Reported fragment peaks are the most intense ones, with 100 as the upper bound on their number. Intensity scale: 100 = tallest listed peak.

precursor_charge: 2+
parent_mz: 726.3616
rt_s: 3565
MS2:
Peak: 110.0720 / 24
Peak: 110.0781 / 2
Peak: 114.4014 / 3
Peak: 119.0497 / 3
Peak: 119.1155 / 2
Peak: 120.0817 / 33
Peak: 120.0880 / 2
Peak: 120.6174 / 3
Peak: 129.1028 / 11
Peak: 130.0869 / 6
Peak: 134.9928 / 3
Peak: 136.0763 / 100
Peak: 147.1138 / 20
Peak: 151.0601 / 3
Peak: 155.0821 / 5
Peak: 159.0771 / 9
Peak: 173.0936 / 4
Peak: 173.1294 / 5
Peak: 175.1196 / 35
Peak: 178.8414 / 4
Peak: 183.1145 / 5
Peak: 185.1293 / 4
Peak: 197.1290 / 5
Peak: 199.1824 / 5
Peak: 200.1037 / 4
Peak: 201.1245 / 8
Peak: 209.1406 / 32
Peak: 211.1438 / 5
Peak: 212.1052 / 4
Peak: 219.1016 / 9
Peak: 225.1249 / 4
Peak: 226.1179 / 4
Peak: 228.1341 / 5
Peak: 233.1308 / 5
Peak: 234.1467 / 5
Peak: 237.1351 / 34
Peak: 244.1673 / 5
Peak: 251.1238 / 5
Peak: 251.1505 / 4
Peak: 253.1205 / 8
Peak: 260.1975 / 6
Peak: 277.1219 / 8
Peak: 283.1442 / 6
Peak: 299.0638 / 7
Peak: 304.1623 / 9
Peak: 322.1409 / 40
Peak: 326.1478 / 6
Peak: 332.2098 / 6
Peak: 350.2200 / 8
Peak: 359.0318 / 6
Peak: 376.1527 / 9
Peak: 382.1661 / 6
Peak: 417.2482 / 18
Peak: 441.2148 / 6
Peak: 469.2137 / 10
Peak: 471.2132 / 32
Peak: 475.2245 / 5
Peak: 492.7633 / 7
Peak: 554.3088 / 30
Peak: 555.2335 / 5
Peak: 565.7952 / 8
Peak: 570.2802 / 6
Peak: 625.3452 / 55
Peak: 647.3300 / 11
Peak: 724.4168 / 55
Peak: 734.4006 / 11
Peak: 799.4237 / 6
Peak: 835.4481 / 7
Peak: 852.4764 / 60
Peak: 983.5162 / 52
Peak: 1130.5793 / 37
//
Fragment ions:
136.0763  imm Y
852.4764  y_7
625.3452  y_5
724.4168  y_6
983.5162  y_8
322.1409  b_3
1130.5793  y_9
175.1196  y_1
120.0817  imm F
554.3088  y_4
110.0720  imm H
417.2482  y_3
647.3300  y_10^2
469.2137  b_4
304.1623  y_2
159.0771  b_2
565.7952  y_9^2
835.4481  y_7-17
441.2148  a_4
228.1341  int. QV
251.1505  int. HL
Top hit: TGYFMQVAHLER
Match probability: 0.99
Molecular formula: C65H98N18O18S | Monoisotopic mass: 1450.7027 Da | Measured neutral mass: 1450.709 Da | Order not fixed by the main ion series: T1-G2

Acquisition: The sample was obtained from Homo sapiens. Ion dissociation was performed by HCD.